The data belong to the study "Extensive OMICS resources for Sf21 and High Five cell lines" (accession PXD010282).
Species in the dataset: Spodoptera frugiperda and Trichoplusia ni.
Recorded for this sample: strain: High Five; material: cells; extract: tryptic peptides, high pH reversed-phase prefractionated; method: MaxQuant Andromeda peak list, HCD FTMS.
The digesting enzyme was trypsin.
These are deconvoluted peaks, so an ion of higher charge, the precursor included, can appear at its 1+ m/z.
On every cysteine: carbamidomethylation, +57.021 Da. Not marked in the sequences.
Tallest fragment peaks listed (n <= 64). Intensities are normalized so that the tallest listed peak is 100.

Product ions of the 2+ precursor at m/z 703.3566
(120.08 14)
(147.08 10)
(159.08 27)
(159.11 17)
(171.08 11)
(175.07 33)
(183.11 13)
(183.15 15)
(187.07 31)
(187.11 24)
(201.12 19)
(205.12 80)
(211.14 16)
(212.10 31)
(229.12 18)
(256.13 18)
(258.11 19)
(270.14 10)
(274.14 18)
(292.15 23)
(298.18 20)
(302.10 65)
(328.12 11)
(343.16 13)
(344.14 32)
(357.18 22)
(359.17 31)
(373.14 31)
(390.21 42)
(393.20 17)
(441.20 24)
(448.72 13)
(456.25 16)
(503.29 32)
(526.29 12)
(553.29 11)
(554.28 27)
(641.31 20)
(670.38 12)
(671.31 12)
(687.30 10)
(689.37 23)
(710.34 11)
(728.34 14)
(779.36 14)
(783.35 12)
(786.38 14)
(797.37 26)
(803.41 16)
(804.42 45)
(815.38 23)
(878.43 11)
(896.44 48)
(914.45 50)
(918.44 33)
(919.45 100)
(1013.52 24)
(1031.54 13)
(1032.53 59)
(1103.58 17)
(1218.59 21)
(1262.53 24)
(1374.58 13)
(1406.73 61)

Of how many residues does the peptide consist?
Length: 14 residues.

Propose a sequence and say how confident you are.
IDDPLSSSVVTSSV [99%]

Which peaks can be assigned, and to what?
y2 at 205.12, y3 at 292.15, y4 at 393.20, b2 at 229.12, b3 at 344.14, b4 at 441.20, b5 at 554.28, b6 at 641.31, b7 at 728.34, b8 at 815.38, b9 at 914.45, b10 at 1013.52, y2-H2O at 187.11, y3-H2O at 274.14, b7-H2O at 710.34, b8-H2O at 797.37, b9-H2O at 896.44, a2 at 201.12, a5 at 526.29, internal PLS at 298.18, internal DDP at 328.12

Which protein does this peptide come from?
protein-serine/threonine phosphatase (LOC113505975, A0A7E5WWV2, Trichoplusia ni), residues 667 to 680.

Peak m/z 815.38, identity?
It is b8 at m/z 815.38: the first 8 residues (IDDPLSSS), charge 1+.